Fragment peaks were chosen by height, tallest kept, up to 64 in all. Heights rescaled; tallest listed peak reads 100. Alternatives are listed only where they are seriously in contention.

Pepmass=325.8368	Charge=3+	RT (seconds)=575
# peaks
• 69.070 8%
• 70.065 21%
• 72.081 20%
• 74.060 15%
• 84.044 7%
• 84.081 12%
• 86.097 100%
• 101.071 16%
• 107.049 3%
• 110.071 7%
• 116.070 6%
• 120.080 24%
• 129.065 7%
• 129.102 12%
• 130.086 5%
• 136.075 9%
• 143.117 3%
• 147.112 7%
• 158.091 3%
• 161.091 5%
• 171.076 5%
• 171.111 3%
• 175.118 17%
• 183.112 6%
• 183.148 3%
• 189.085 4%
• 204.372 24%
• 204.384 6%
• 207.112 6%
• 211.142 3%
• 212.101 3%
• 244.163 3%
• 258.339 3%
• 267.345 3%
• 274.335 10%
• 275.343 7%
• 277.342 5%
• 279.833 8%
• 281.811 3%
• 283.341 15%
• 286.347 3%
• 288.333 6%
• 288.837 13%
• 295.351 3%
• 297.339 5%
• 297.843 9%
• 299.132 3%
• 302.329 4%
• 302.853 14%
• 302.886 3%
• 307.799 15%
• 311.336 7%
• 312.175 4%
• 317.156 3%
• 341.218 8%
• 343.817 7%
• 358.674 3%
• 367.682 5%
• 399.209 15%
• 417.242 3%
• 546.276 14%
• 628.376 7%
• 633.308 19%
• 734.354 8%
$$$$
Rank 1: IGATSFSHR
Estimated confidence: 99%
Molecular formula: C42H66N14O13 | Calculated monoisotopic mass: 974.4934 Da | Intensity explained: 40% | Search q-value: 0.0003 | Protein match: LIM domain only 7 (Lmo7, A0AAQ4VMW3) | Residues whose order the peaks leave open: I1-G2
Marked peaks:
74.060	immonium T
86.097	immonium L/I
110.071	immonium H
120.080	immonium F
143.117	a2
158.091	y1-NH3
171.111	b2
175.118	y1
312.175	y2
317.156	y5^2
358.674	y6-H2O^2
367.682	y6^2
399.209	y3
546.276	y4
633.308	y5
734.354	y6

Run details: The sample originates from Mus musculus. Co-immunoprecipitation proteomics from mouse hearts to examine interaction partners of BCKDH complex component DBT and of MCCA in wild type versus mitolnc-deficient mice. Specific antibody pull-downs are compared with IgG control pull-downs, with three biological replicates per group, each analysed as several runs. Experimental condition: treatment: anti-DBT antibody pull-down. Protein digestion was performed with trypsin. For these measurements the instrument was Q Exactive and fragmentation was done by HCD.